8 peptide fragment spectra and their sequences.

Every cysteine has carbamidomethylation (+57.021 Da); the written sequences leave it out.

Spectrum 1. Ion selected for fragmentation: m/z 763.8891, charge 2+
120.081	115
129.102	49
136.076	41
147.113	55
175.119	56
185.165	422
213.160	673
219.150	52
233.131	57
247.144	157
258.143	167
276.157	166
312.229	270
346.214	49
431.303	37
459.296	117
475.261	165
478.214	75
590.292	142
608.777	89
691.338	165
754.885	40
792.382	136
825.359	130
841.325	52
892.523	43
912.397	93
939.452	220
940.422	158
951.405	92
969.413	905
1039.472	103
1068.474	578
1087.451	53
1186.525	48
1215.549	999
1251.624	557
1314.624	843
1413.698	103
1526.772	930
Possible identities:
1) IVVFVGSPVESDEK and a sodium ion in place of a proton (+21.982 Da), position not fixed by the fragments [0.90]
Ions assigned: 120.081 is immonium F, 129.102 is y1-H2O, 147.113 is y1, 185.165 is a2, 213.160 is b2, 219.150 is internal VF-CO, 247.144 is internal VF, 258.143 is y2-H2O, 276.157 is y2, 312.229 is b3, 346.214 is internal VVF, 431.303 is a4, 459.296 is b4, 478.214 is y4, 754.885 is precursor-H2O²⁺, 825.359 is y7, 912.397 is y8, 951.405 is y9-H2O, 969.413 is y9, 1068.474 is y10, 1215.549 is y11, 1251.624 is b12, 1314.624 is y12, 1413.698 is y13, 1526.772 is precursor

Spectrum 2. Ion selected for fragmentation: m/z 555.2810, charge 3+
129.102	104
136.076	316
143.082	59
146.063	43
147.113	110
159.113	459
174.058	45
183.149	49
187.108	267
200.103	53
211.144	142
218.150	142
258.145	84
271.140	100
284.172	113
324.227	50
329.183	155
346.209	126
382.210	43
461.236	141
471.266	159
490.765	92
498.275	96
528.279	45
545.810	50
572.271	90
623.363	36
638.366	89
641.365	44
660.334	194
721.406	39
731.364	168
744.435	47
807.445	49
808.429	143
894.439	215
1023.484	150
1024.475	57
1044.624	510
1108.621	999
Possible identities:
1) SVAAAQIEYAAQN(deam)QKA [0.98]
Ions assigned: 136.076 is immonium Y, 143.082 is internal AA, 159.113 is a2, 187.108 is b2, 200.103 is internal AQ, 218.150 is y2, 258.145 is b3, 271.140 is internal AAQ, 329.183 is b4, 346.209 is y3, 382.210 is b5-H2O, 461.236 is y4, 528.279 is b6, 572.271 is y5-NH3, 641.365 is b7, 660.334 is y6, 731.364 is y7, 894.439 is y8, 1023.484 is y9

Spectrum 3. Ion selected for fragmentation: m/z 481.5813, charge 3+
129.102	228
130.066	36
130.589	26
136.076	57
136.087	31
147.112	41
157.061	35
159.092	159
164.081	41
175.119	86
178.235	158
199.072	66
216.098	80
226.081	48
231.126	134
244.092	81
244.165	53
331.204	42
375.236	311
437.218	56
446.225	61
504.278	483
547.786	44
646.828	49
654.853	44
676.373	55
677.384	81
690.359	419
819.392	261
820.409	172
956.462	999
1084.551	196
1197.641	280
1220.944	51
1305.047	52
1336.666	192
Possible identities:
1) NEIKHEWESLR via the M+2 peak [0.99]
Ions assigned: 159.092 is immonium W, 175.119 is y1, 216.098 is a2, 226.081 is b2-H2O, 244.092 is b2, 375.236 is y3, 504.278 is y4, 690.359 is y5, 819.392 is y6, 956.462 is y7, 1084.551 is y8, 1197.641 is y9

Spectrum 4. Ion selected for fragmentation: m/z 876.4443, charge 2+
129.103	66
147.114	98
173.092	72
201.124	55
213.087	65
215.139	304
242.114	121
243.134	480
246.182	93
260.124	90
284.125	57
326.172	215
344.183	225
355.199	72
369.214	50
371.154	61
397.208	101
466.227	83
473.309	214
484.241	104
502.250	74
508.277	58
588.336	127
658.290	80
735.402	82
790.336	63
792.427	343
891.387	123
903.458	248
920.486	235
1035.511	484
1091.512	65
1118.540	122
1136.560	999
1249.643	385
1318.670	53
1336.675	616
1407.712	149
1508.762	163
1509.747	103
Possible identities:
1) LETASLTDQGFDNLVK via the M+1 peak [0.99]
Ions assigned: 129.103 is y1-H2O, 147.114 is y1, 173.092 is internal TA, 201.124 is internal SL, 215.139 is a2, 242.114 is internal TAS-H2O, 243.134 is b2, 246.182 is y2, 260.124 is internal TAS, 326.172 is b3-H2O, 344.183 is b3, 397.208 is b4-H2O, 473.309 is y4, 484.241 is b5-H2O, 502.250 is b5, 588.336 is y5, 735.402 is y6, 792.427 is y7, 903.458 is y8-NH3, 920.486 is y8, 1035.511 is y9, 1118.540 is y10-H2O, 1136.560 is y10, 1249.643 is y11, 1318.670 is y12-H2O, 1336.675 is y12, 1407.712 is y13, 1508.762 is y14

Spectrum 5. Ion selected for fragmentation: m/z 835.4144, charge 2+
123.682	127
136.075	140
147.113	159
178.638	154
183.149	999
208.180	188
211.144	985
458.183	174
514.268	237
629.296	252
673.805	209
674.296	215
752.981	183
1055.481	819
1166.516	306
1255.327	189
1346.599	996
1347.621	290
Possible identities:
1) LPIYQTTSHN(deam)GFYK [0.90]
Ions assigned: 136.075 is immonium Y, 147.113 is y1, 183.149 is a2, 211.144 is b2, 514.268 is y4, 629.296 is y5, 673.805 is y11²⁺, 1055.481 is y9, 1166.516 is y10-NH3, 1346.599 is y11

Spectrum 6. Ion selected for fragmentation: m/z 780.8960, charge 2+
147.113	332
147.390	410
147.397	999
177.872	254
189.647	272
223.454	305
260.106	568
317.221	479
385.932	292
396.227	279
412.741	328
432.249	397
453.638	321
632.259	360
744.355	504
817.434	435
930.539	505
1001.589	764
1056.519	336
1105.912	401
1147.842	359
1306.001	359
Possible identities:
1) MQYHALSLANN(deam)GLK [0.85]
Ions assigned: 147.113 is y1, 260.106 is b2, 317.221 is y3, 432.249 is y4, 744.355 is b6, 817.434 is y8, 930.539 is y9, 1001.589 is y10

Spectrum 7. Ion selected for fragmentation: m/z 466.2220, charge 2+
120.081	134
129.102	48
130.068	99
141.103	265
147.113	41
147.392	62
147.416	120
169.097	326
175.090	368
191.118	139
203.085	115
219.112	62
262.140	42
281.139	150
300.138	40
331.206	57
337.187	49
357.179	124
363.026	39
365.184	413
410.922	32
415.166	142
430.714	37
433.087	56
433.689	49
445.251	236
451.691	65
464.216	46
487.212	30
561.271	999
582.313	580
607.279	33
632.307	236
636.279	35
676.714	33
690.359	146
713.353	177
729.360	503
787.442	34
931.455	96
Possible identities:
1) MAPAPAMDK [0.99]
Ions assigned: 129.102 is y1-H2O, 141.103 is internal AP-CO, 147.113 is y1, 169.097 is internal AP, 175.090 is a2, 203.085 is b2, 262.140 is y2, 281.139 is y5²⁺, 300.138 is b3, 337.187 is internal APAP, 365.184 is y7²⁺, 415.166 is internal PAMD, 464.216 is y4, 561.271 is y5, 632.307 is y6, 729.360 is y7

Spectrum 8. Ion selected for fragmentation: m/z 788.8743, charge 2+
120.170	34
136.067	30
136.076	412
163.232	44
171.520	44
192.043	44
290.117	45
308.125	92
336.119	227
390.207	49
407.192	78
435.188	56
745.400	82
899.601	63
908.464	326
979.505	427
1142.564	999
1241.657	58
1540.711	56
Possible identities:
1) N(deam)GYVYAYNLQTNR [0.90]
Ions assigned: 136.076 is immonium Y, 308.125 is a3, 336.119 is b3, 390.207 is y3, 407.192 is a4, 435.188 is b4, 745.400 is y6, 908.464 is y7, 979.505 is y8, 1142.564 is y9

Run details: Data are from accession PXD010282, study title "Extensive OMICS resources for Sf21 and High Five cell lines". Species listed for the study: Spodoptera frugiperda and Trichoplusia ni. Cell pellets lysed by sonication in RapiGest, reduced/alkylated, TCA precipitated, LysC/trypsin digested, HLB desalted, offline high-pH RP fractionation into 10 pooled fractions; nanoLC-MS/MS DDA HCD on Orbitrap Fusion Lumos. Proteolysis: trypsin. The software merged each recognised isotope cluster into one peak at charge 1.